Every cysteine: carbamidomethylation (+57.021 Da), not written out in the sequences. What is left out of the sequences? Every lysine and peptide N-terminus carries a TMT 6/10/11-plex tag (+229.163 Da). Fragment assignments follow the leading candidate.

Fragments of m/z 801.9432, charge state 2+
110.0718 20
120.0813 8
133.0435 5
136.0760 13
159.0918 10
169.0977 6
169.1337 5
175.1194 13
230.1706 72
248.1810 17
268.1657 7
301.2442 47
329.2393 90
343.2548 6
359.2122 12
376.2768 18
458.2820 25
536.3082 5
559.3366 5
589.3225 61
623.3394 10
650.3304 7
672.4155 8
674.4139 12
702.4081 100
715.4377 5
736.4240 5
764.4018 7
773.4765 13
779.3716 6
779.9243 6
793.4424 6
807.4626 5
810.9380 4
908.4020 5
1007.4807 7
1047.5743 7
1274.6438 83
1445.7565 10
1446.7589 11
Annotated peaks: {"y1 +R": 175.1194, "y5": 650.3304, "y6 +E": 779.3716, "y8 +VE": 1007.4807, "y11 +PAV": 1274.6438, "b1 +V": 329.2393, "a1": 301.2442, "int. PAV": 268.1657, "imm C(cam)": 133.0435, "intact tag": 230.1706}
Candidates, best first:
- VPAVVEELCTTR	99%
Modifications: only the fixed ones | Formula: C66[13C]4H120N17[15N]O22S | Calculated monoisotopic mass: 1601.8650 Da | Explained intensity: 44% | Bond coverage: 5 of 11 | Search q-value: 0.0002 | Precursor neutral mass: 1601.872 Da | Residues whose order the peaks leave open: P2-V4, V5-E6, L8-T11

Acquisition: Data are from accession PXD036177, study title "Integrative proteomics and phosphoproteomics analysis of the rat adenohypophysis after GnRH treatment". Derived from Rattus norvegicus. The proteins had been digested by trypsin. The fragmentation method was HCD, and the measurements were made on Q Exactive HF.